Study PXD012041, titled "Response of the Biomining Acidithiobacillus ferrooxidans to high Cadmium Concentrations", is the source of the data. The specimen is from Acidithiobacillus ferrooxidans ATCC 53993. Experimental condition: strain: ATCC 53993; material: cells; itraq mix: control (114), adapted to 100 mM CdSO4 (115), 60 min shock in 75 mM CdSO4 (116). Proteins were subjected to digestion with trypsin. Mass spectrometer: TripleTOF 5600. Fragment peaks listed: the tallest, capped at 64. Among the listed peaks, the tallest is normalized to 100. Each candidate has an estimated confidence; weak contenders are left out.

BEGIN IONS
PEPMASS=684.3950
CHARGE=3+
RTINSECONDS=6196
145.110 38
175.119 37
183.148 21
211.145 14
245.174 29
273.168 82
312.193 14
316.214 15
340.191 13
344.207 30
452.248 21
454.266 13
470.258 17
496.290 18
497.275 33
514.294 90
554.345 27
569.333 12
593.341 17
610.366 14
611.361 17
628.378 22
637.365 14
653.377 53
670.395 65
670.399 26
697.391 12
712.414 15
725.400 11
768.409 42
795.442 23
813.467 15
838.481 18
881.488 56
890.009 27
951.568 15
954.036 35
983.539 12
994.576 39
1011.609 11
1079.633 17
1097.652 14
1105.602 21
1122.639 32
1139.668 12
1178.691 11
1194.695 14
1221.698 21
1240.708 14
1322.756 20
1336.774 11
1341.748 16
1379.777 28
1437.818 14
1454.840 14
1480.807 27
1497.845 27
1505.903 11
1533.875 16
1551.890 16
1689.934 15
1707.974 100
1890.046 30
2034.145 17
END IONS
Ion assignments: [(145.110, "whole tag"), (175.119, "y(1)"), (183.148, "int(PL-CO)"), (211.145, "int(PL)"), (245.174, "a(1)"), (273.168, "b(1)"), (312.193, "int(PLT)"), (316.214, "a(2)"), (344.207, "b(2)"), (496.290, "y(4)-H2O"), (497.275, "y(4)-NH3"), (514.294, "y(4)"), (554.345, "b(4)"), (569.333, "int(PLTGTV)"), (611.361, "y(10)-NH3^2"), (653.377, "y(5)-NH3"), (670.395, "y(11)^2"), (670.399, "y(5)"), (712.414, "b(6)"), (768.409, "y(6)-NH3"), (795.442, "b(7)-H2O"), (813.467, "b(7)"), (881.488, "y(7)-NH3"), (890.009, "y(16)^2"), (994.576, "y(8)-NH3"), (1011.609, "y(8)"), (1122.639, "y(9)-NH3"), (1139.668, "y(9)"), (1221.698, "y(10)-NH3"), (1322.756, "y(11)-NH3"), (1379.777, "y(12)-NH3"), (1480.807, "y(13)-NH3"), (1497.845, "y(13)"), (1689.934, "y(15)-H2O"), (1707.974, "y(15)")]
Best candidate: (itraq4)-QAPLTGTVQIIDRPLER
Probability correct: 98%
Calculated monoisotopic mass: 2050.1657 Da | Mass error: -1.2 ppm | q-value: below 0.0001 | Protein match: Pyruvate kinase (pyk, A0A2W1K120) | Protein positions: 336-352 | Order taken from the database: P3-L4, T5-G6, I10-D12, P14-E16